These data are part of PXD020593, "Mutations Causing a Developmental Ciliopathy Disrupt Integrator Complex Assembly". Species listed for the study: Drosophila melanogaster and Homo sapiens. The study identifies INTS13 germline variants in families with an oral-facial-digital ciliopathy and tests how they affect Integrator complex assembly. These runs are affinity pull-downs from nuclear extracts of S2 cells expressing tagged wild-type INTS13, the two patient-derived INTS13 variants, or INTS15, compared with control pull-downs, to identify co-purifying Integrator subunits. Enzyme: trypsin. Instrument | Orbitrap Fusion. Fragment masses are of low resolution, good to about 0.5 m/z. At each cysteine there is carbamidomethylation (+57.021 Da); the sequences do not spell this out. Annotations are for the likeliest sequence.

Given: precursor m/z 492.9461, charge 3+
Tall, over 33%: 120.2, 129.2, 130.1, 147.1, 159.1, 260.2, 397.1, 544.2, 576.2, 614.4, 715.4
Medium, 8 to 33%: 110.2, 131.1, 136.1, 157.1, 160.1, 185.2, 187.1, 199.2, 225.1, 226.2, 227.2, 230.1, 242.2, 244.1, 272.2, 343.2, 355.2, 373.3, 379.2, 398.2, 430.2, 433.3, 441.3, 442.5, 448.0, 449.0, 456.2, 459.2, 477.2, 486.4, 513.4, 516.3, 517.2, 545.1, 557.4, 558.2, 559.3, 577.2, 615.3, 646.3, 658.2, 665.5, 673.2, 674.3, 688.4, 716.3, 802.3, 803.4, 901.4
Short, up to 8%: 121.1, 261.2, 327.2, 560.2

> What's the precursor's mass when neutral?
It is 1475.816 Da, since (m/z − 1.00728) × 3 gives that value.

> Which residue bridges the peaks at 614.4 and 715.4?
It works out to 101.0, which fits threonine (T) (residue mass 101.0).

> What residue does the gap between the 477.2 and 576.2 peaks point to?
Peak-to-peak difference 99.0; matches valine (V), residue mass 99.1.

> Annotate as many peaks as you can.
y1-H2O	129.2
y1-NH3	130.1
y1	147.1
Imm-W	159.1
y3 2+	187.1
y2-H2O	242.2
y2	260.2
y3-H2O	355.2
y3	373.3
b4-H2O	459.2
b4	477.2
y4	486.4
y5	557.4
b5-H2O	558.2
b5-NH3	559.3
b5-NH3 isotope	560.2
b5	576.2
b5 isotope	577.2
y6	614.4
y6 isotope	615.3
y7	715.4
y7 isotope	716.3

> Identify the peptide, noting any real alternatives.
  KCSTVWTGALILK [high]

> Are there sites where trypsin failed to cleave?
The chain stayed uncut after K1, which makes 1.

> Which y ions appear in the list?
y1, y2, y3, y4, y5, y6 and y7.

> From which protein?
RNA-binding protein spenito (nito, Q7KMJ6, Drosophila melanogaster), residues 630 to 642.

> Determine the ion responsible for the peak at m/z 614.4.
mz=614.4; ion=y6; description=the last 6 residues (GALILK), charge 1+